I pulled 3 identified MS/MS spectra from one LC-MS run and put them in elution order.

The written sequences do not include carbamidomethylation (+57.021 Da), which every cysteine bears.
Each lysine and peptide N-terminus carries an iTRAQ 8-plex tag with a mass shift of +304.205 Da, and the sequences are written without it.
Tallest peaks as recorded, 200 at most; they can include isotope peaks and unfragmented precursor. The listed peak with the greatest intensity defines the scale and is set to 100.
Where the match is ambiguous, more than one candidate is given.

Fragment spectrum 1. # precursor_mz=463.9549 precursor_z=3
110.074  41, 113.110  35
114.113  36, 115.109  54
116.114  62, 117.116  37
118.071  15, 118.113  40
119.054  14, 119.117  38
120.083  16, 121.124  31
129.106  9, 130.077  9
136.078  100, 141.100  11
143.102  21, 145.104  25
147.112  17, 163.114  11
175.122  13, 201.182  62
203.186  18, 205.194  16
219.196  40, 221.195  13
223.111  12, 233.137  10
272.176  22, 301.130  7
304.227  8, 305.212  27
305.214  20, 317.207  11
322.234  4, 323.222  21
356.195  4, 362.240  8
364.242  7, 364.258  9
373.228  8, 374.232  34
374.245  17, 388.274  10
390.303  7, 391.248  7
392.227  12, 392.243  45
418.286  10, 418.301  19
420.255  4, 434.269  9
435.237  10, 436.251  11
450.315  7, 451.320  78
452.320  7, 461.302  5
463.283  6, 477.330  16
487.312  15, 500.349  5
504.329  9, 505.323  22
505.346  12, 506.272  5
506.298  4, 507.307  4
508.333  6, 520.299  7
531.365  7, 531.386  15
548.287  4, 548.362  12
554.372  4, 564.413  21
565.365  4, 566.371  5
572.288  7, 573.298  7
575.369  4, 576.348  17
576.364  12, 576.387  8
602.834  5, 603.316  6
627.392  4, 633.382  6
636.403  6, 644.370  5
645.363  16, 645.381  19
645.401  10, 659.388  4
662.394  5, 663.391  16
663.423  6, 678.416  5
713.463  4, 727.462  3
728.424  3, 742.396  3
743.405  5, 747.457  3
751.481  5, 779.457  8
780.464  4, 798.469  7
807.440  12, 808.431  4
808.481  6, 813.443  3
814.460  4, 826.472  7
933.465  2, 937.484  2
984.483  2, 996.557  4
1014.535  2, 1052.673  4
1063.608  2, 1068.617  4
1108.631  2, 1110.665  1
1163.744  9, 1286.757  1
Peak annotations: 451.320 [y1 +K], 564.413 [y2 +I], 727.462 [y3 +Y], 364.242 [y3²⁺], 392.243 [b1 +S], 505.323 [b2 +L], 576.364 [b3 +A], 663.391 [b4 +S], 826.472 [b5 +Y], 434.269 [y5-H2O²⁺], 487.312 [b2-H2O], 645.381 [b4-H2O], 477.330 [a2], 548.362 [a3], 798.469 [a5], 136.078 [Imm-Y], 305.212 [cleaved tag], 113.110 [reporter], 114.113 [reporter], 115.109 [reporter], 116.114 [reporter], 117.116 [reporter], 118.113 [reporter], 119.117 [reporter], 452.320 [y1 iso1]
Proposed sequence: SLASYIK (confidence 0.98)
Cleavages seen: 6 of 6 | Neutral mass: 1388.843 Da

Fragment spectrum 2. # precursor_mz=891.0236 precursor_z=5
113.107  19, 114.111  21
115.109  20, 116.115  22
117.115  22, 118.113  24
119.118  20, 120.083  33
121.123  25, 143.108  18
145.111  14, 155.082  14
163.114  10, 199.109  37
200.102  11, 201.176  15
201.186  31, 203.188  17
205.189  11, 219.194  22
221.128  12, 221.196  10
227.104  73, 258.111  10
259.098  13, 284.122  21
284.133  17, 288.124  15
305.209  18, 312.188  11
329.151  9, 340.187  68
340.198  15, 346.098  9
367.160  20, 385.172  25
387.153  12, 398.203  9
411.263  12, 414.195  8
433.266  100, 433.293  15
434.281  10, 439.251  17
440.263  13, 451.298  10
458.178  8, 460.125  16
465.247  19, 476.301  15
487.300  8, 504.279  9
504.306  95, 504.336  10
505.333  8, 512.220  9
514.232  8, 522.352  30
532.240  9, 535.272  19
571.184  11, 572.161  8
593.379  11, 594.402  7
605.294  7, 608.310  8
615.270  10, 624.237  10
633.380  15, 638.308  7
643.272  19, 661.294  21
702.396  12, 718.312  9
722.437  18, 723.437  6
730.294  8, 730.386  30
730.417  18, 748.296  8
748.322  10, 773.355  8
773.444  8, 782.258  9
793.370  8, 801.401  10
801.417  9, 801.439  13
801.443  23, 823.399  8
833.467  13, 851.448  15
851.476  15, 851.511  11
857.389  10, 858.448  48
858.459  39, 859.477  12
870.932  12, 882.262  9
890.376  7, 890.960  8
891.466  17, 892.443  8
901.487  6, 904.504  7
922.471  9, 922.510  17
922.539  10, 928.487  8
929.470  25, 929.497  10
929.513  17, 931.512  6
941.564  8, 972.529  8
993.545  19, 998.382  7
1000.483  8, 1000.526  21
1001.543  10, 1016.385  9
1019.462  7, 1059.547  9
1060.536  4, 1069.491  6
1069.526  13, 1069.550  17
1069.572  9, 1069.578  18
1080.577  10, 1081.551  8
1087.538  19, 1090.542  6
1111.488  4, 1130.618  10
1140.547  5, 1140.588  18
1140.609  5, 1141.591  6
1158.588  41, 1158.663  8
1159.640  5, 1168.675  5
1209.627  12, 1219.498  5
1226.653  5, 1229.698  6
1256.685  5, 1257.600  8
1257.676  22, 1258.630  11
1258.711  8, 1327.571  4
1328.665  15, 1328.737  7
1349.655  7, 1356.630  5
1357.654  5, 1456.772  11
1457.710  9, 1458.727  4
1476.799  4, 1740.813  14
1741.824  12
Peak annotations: 522.352 [y2 +KA], 593.379 [y3 +A], 722.437 [y4 +E], 851.476 [y5 +E], 922.510 [y6 +A], 993.545 [y7 +A], 1080.577 [y8 +S], 1209.627 [y9 +E], 1457.710 [y11 +TF], 870.932 [y14²⁺ +PGE], 433.266 [b1 +Q], 504.306 [b2 +A], 730.417 [b4 +PE], 801.439 [b5 +A], 858.459 [b6 +G], 929.497 [b7 +A], 1000.526 [b8 +A], 1158.588 [b10 +SA], 1257.676 [b11 +V], 1456.772 [b13 +AQ], 505.333 [y2-NH3], 833.467 [y5-H2O], 904.504 [y6-H2O], 1081.551 [y18-NH3²⁺], 1069.550 [b9-H2O], 1140.588 [b10-H2O], 773.444 [a5], 200.102 [int(AGA)], 284.122 [int(PGE)], 340.187 [int(PEL)], 385.172 [int(PGET)], 439.251 [int(VPEL)], 532.240 [int(PGETF)], 113.107 [reporter], 114.111 [reporter], 115.109 [reporter], 116.115 [reporter], 117.115 [reporter], 118.113 [reporter], 119.118 [reporter], 723.437 [y4 iso1], 1141.591 [b10-H2O iso1]
Proposed sequence: QAPEAGAASAVAQEENDDDVPELVPGETFESAAEEAKA (confidence 0.90)
Cleavages seen: 20 of 37 | Neutral mass: 4450.082 Da

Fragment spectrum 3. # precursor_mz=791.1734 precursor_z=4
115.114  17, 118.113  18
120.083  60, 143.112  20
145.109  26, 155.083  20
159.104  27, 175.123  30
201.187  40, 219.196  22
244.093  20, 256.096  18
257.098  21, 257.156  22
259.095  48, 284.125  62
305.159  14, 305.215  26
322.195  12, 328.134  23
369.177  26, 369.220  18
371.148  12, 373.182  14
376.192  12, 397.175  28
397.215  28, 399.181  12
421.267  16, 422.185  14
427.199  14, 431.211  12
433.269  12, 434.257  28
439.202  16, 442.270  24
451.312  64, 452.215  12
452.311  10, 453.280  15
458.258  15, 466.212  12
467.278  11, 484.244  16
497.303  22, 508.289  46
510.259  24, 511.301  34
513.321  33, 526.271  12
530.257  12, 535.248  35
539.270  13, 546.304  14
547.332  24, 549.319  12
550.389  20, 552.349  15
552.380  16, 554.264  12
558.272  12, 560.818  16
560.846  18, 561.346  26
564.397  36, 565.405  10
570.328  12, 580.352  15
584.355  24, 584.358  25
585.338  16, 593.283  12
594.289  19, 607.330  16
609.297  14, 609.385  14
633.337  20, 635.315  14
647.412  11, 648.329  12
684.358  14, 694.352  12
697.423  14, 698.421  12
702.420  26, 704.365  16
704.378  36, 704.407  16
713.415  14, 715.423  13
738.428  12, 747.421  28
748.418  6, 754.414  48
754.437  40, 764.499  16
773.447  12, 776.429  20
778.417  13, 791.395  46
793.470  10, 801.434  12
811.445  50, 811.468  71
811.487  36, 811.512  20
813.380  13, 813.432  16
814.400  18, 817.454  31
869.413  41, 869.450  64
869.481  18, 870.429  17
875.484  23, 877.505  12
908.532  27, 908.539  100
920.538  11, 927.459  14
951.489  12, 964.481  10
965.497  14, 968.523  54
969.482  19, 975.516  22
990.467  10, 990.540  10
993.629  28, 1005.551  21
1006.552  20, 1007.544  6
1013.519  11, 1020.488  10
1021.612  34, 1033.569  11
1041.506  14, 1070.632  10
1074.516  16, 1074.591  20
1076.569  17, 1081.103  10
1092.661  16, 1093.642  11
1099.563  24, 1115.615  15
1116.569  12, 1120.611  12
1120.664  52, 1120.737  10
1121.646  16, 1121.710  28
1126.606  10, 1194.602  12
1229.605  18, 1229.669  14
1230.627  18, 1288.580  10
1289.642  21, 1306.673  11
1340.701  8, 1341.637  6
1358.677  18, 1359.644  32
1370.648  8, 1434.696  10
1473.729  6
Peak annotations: 508.289 [y4], 754.414 [y6 +FV], 869.450 [y7 +D], 968.523 [y8 +V], 1358.677 [y11 +ENF], 442.270 [b1 +H], 257.156 [b2²⁺ +A], 584.355 [b3 +A], 697.423 [b4 +I], 811.468 [b5 +N], 908.532 [b6 +P], 1021.612 [b7 +L], 511.301 [b7²⁺], 1120.664 [b8 +V], 560.846 [b8²⁺], 305.159 [y2-NH3], 951.489 [y8-NH3], 1341.637 [y11-NH3], 814.400 [y14-H2O²⁺], 964.481 [y17-NH3²⁺], 793.470 [b5-H2O], 284.125 [int(PGE)], 484.244 [int(PGEIS)], 305.215 [cleaved tag], 115.114 [reporter], 118.113 [reporter], 698.421 [b4 iso1]
Proposed sequence: HAAINPLVPGEISSLENFVDFVSVFR (confidence 0.90)
Cleavages seen: 13 of 25 | Neutral mass: 3160.664 Da

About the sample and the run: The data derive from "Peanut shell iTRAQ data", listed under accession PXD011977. The sample originates from Arachis hypogaea. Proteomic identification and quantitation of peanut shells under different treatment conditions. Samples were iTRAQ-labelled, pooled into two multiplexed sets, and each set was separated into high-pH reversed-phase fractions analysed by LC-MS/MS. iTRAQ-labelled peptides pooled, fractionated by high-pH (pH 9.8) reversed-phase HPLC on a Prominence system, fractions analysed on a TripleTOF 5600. Sample details: run type: fraction series; material: shell; extract: high-pH reversed-phase peptide fraction; itraq channels: mixed treatment conditions. Digestion of the proteins employed trypsin. The instrument was TripleTOF 5600.